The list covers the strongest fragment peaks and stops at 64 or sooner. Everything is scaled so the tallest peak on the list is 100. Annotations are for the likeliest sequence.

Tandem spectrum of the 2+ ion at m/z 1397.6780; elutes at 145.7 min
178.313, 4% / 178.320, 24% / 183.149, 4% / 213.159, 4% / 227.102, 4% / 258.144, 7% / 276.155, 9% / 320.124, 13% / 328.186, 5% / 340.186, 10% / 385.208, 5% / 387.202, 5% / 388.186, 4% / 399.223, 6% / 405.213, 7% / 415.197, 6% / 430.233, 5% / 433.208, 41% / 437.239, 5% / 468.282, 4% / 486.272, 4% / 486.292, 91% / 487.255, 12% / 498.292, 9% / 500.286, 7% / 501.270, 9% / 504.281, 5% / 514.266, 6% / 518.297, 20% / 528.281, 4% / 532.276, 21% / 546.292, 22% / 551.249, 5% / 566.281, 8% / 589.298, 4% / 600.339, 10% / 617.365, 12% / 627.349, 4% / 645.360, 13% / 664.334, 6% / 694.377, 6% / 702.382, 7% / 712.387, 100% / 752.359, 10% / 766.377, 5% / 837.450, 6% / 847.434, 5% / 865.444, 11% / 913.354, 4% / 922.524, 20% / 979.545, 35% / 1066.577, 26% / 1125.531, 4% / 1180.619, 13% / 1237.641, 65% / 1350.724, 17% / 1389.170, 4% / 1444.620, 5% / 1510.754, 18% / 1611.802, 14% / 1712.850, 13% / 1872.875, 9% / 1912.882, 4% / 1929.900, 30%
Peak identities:
LV internal	213.16
PE internal	227.10
y2-H2O	258.14
y2	276.16
GFD internal	320.12
DLV internal	328.19
LPE internal	340.19
DLVG internal	385.21
a4	405.21
b4-H2O	415.20
b4	433.21
PLPE internal	437.24
y4-H2O	468.28
y4	486.29
a5	518.30
b5-H2O	528.28
b5	546.29
PEPIE internal	566.28
a6	617.37
b6-H2O	627.35
b6	645.36
y6-H2O	694.38
b7	702.38
y6	712.39
a8	837.45
b8-H2O	847.43
b8	865.44
y8	922.52
y9	979.55
y10	1066.58
y11	1180.62
y12	1237.64
y13	1350.72
p-NH3^2	1389.17
b13	1444.62
y14	1510.75
y15	1611.80
y16	1712.85
y17	1872.88
y18-NH3	1912.88
y18	1929.90
Ranked matches:
1. LGFDLVGYGC[+57.0215]TTC[+57.0215]IGNSGPLPEPIEK (50%)
2. IGFDLVGYGC[+57.0215]TTC[+57.0215]IGNSGPLPEPIEK (50%)
These differ only by I and L, which have the same mass.
Neutral mass: 2793.341 Da

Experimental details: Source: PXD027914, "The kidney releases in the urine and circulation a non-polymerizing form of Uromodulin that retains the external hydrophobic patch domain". Recorded for this sample: organism: Homo sapiens; method: Orbitrap Fusion Lumos, trypsin digest, EThcD. Cleavage enzyme: trypsin. The technique used to fragment the peptides was HCD.